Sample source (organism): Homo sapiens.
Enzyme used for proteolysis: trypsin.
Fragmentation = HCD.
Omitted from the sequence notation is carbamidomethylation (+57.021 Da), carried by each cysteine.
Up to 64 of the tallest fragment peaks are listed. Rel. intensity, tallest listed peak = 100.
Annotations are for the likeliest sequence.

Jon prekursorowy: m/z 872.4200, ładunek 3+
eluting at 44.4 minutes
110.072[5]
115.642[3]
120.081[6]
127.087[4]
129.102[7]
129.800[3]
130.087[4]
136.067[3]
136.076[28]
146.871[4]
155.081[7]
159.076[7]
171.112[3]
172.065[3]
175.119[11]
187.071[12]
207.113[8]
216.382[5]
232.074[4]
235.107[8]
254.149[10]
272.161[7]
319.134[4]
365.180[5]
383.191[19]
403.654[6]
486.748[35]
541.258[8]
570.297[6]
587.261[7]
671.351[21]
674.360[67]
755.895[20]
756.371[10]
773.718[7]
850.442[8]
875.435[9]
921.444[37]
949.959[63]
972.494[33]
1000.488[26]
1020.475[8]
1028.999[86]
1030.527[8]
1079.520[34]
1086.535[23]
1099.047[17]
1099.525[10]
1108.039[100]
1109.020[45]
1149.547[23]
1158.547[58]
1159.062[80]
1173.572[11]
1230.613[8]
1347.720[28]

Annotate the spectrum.
175.119 y1 +R, 570.297 y4 +FTF, 671.351 y5 +T, 875.435 y7 +GF, 972.494 y8 +P, 486.748 y8²⁺, 1086.535 y10 +GG, 1173.572 y11 +S, 1230.613 y12 +G, 921.444 y18²⁺, 949.959 y19²⁺ +G, 1000.488 y20²⁺ +T, 1028.999 y21²⁺ +G, 1079.520 y22²⁺ +T, 1108.039 y23²⁺ +G, 1158.547 y24²⁺ +T, 187.071 b2 +EG, 1020.475 y21-NH3²⁺, 1099.047 y23-H2O²⁺, 1099.525 y23-NH3²⁺, 1149.547 y24-H2O²⁺, 383.191 b4-H2O, 541.258 b6-H2O, 756.371 b17-H2O²⁺, 159.076 a2, 272.161 a3, 127.087 int GP-CO, 155.081 int GP, 171.112 int GL, 120.081 Imm-F

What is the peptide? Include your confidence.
{"EGLTGTGTGPSRAEAGSGGPGFTFTFR": 0.99}

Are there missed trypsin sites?
Missed sites: 1, after R12.